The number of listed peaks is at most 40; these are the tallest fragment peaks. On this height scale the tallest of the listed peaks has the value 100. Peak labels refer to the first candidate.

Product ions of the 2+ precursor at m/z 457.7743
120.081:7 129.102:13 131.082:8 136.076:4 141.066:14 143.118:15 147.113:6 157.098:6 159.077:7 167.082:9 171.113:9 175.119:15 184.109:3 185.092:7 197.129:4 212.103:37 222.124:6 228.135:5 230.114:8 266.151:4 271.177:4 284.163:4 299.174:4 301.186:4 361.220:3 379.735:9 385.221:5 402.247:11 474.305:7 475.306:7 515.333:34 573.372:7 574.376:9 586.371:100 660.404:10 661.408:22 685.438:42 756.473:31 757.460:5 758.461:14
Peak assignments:
  131.082 a2
  141.066 b2-H2O
  143.118 int. AV-CO
  159.077 b2
  171.113 int. AV
  175.119 y1
  212.103 b3-H2O
  228.135 int. LN
  230.114 b3
  271.177 y2-NH3
  299.174 int. ALN
  385.221 y3-NH3
  402.247 y3
  515.333 y4
  586.371 y5
  685.438 y6
  756.473 y7
Best hit: GTAVALNIR - 0.99
Modified residues: none | Calculated monoisotopic mass: 913.5345 Da | Mass error: -0.5 ppm | Intensity explained: 68% | Bond coverage: 6 of 8 | Source protein: UDP-glucuronosyltransferase (Ugt2b35, Q8BJL9) | Residues: 410-418 | Protein's organism: Mus musculus | Measured neutral mass: 913.534 Da | Order not shown by the fragments: G1-T2, N7-I8

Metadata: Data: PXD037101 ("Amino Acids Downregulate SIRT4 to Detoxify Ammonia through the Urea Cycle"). Sampled organism(s): Mus musculus. Conditions of this sample: material: liver; extract: carbamyl-lysine peptide immunoenrichment. Proteins were cut into peptides with trypsin. Instrument used: Orbitrap Fusion Lumos. Fragmentation used: HCD.